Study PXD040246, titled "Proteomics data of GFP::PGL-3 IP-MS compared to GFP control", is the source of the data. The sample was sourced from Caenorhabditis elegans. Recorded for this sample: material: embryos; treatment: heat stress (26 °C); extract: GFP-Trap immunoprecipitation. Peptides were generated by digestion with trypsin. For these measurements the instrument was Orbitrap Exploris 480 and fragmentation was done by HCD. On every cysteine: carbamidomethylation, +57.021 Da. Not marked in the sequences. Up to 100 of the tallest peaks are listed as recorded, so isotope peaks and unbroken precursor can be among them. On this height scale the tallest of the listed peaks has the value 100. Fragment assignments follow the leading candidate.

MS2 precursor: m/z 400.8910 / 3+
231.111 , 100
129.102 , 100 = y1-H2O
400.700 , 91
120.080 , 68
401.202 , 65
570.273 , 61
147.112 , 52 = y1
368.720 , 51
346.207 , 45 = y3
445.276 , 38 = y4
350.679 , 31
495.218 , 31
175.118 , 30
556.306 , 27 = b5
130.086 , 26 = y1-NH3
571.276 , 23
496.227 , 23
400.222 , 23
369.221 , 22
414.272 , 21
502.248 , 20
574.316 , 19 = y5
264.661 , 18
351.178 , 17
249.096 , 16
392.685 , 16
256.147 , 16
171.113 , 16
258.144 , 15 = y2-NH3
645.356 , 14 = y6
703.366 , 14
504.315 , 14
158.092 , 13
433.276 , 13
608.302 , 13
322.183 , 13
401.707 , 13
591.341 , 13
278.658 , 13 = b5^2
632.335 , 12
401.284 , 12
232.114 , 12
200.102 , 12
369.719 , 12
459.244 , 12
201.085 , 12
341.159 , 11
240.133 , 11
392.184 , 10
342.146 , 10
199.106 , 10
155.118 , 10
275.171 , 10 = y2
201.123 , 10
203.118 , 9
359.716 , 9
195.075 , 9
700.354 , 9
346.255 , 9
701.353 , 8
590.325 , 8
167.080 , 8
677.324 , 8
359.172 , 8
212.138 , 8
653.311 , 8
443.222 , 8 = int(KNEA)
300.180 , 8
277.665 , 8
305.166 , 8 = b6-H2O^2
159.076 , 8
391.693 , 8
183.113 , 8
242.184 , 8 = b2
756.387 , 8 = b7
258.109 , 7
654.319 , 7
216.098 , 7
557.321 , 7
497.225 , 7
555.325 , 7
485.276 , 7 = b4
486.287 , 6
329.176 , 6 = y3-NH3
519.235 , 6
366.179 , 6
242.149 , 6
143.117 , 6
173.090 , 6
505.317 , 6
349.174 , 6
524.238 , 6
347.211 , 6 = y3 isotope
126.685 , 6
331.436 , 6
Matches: {"LKNEAAEVAQK": "secure"}
Mods: none | Monoisotopic mass: 1199.6510 Da | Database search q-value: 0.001 | Protein's organism: Caenorhabditis elegans | Measured neutral mass: 1199.651 Da | Residues whose order the peaks leave open: L1-K2, N3-E4